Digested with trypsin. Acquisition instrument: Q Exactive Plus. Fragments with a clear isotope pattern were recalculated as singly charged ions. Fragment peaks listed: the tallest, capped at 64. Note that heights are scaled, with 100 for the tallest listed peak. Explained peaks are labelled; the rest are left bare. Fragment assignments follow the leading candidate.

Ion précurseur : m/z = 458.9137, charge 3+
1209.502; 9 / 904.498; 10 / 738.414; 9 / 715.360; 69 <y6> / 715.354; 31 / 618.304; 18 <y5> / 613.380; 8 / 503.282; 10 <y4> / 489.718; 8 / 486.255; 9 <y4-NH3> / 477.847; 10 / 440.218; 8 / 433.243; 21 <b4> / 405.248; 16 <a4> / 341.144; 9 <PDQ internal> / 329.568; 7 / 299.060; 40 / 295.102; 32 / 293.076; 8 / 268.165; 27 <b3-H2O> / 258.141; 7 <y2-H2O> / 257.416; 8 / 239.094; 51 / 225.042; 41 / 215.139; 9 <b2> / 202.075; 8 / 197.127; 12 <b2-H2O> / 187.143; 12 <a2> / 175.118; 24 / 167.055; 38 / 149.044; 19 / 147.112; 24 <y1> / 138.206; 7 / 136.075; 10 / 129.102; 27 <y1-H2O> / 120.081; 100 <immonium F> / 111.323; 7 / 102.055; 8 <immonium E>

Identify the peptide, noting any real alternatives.
ITAFLNPDQVEK, 0.99

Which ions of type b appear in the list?
b2 and b4.

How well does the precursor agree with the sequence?
The calculated value is m/z 458.9136, and the resulting error is +0.1 ppm.